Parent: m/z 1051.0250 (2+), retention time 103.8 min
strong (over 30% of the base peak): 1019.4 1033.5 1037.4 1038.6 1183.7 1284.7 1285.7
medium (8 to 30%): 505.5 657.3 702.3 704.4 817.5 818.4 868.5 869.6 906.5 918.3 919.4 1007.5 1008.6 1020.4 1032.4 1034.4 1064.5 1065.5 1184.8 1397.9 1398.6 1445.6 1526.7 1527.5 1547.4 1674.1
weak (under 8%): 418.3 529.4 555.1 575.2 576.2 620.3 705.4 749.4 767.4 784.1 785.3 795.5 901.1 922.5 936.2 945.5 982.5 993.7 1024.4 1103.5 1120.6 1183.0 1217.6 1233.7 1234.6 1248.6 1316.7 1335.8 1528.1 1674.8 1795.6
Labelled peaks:
m/z 1284.7: y12
m/z 1285.7: y12 isotope
m/z 1183.7: y11
m/z 918.3: b9
m/z 817.5: b8
m/z 704.4: b7
m/z 818.4: b8 isotope
m/z 1184.8: y11 isotope
m/z 1397.9: y13
m/z 1674.1: y15
m/z 1526.7: y14
m/z 993.7: y19^2
m/z 575.2: b6
m/z 936.2: y18-18^2
m/z 705.4: b7 isotope
Suggested sequence: DPSGAFEITLPVTFDSPSSK(+6.02)
Estimated confidence: more likely than not
Other contenders: none found
Precursor neutral mass: 2100.035 Da

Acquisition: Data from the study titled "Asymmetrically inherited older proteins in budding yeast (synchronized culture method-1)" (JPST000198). Sample origin: Saccharomyces cerevisiae. Sample conditions: material: daughter cells; treatment: alpha-factor synchronization; time: one cell cycle after G1 release; fraction: fraction 1. Peptides were generated by digestion with trypsin. Mass spectrometer used: LTQ Orbitrap. MS2 resolution: low (0.5 m/z tolerance).